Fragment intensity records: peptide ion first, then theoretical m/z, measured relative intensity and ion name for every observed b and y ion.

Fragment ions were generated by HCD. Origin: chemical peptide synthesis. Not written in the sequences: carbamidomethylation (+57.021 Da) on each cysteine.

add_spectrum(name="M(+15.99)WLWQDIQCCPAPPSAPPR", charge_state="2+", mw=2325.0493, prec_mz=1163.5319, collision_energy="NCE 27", peaks={175.1190: (10, "y1"), 272.1717: (4, "y2"), 334.1220: (32, "b2"), 369.2245: (89, "y3"), 440.2616: (10, "y4"), 447.2061: (57, "b3"), 624.3464: (10, "y6"), 633.2853: (11, "b4"), 721.3992: (100, "y7"), 761.3439: (5, "b5"), 876.3709: (9, "b6"), 889.4890: (40, "y9"), 989.4550: (10, "b7"), 1049.5197: (19, "y10"), 1209.5503: (17, "y11"), 1337.6089: (15, "y12"), 1450.6930: (4, "y13"), 1565.7198: (9, "y14"), 1693.7784: (3, "y15")})

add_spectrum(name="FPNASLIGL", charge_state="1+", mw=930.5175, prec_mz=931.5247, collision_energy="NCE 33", peaks={189.1234: (4, "y2"), 245.1284: (50, "b2"), 302.2074: (11, "y3"), 359.1714: (79, "b3"), 430.2085: (87, "b4"), 517.2405: (76, "b5"), 630.3246: (100, "b6"), 743.4086: (25, "b7"), 784.4564: (11, "y8"), 800.4301: (8, "b8")})

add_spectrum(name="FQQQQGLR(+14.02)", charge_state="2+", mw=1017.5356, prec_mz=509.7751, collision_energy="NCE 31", peaks={189.1346: (19, "y1"), 276.1343: (32, "b2"), 302.2187: (3, "y2"), 359.2401: (26, "y3"), 372.2116: (2, "y6++"), 404.1928: (4, "b3"), 436.2408: (2, "y7++"), 487.2987: (24, "y4"), 615.3573: (32, "y5"), 743.4158: (100, "y6"), 871.4744: (4, "y7")})

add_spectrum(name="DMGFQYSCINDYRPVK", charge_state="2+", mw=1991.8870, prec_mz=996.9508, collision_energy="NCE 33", peaks={147.1128: (12, "y1"), 246.1812: (4, "y2"), 247.0747: (39, "b2"), 304.0962: (100, "b3"), 343.2340: (31, "y3"), 451.1646: (33, "b4"), 499.3351: (21, "y4"), 579.2231: (19, "b5"), 582.7952: (2, "y9++"), 626.3112: (6, "y10++"), 662.3984: (95, "y5"), 707.8428: (8, "y11++"), 742.2865: (12, "b6"), 771.8721: (20, "y12++"), 777.4254: (15, "y6"), 829.3185: (5, "b7"), 845.4063: (6, "y13++"), 873.9171: (18, "y14++"), 891.4683: (49, "y7"), 939.4373: (10, "y15++"), 1004.5524: (25, "y8"), 1102.4332: (2, "b9"), 1164.5830: (40, "y9"), 1251.6150: (95, "y10"), 1414.6783: (84, "y11"), 1542.7369: (32, "y12"), 1650.6675: (6, "b13"), 1689.8053: (2, "y13"), 1846.7887: (3, "b15")})

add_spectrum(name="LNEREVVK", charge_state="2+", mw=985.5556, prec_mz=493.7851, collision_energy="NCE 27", peaks={147.1128: (19, "y1"), 228.1343: (55, "b2"), 380.2216: (7, "y6++"), 437.2431: (30, "y7++"), 513.2780: (2, "b4"), 630.3933: (8, "y5"), 759.4359: (100, "y6"), 840.4574: (6, "b7"), 873.4789: (63, "y7")})

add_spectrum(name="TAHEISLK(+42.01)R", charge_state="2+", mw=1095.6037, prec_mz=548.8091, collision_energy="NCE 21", peaks={175.1190: (3, "y1"), 310.1510: (13, "b3"), 345.2245: (2, "y2"), 439.1936: (11, "b4"), 458.3085: (3, "y3"), 462.7667: (100, "y7++"), 498.2853: (6, "y8++"), 545.3406: (15, "y4"), 552.2776: (9, "b5"), 639.3097: (2, "b6"), 658.4246: (15, "y5"), 787.4672: (18, "y6"), 922.4993: (3, "b8"), 924.5261: (3, "y7")})

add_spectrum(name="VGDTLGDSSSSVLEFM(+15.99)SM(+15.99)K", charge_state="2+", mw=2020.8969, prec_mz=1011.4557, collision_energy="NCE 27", peaks={147.1128: (6, "y1"), 272.1241: (14, "b3"), 294.1482: (6, "y2"), 373.1718: (29, "b4"), 381.1802: (20, "y3"), 486.2558: (37, "b5"), 528.2156: (26, "y4"), 543.2773: (11, "b6"), 658.3043: (29, "b7"), 675.2841: (54, "y5"), 740.3207: (14, "y13++"), 745.3363: (11, "b8"), 804.3267: (54, "y6"), 825.3735: (11, "y15++"), 832.3683: (6, "b9"), 875.8973: (9, "y16++"), 917.4107: (63, "y7"), 919.4003: (6, "b10"), 933.4108: (3, "y17++"), 961.9215: (9, "y18++"), 1006.4324: (6, "b11"), 1016.4791: (17, "y8"), 1103.5111: (31, "y9"), 1105.5007: (9, "b12"), 1190.5432: (34, "y10"), 1218.5848: (9, "b13"), 1277.5752: (34, "y11"), 1347.6274: (9, "b14"), 1364.6072: (40, "y12"), 1479.6342: (23, "y13"), 1494.6958: (3, "b15"), 1536.6556: (100, "y14"), 1649.7397: (14, "y15")})

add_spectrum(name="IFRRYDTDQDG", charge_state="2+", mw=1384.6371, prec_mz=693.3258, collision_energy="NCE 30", peaks={191.0663: (2, "y2"), 319.1248: (3, "y3"), 417.2609: (1, "b3"), 426.2298: (47, "b6++"), 476.7536: (2, "b7++"), 534.2671: (100, "b8++"), 535.1995: (2, "y5"), 573.3620: (2, "b4"), 598.2964: (6, "b9++"), 636.7838: (2, "y10++"), 655.8098: (61, "b10++"), 851.4523: (3, "b6"), 969.3908: (2, "y8"), 1067.5269: (1, "b8")})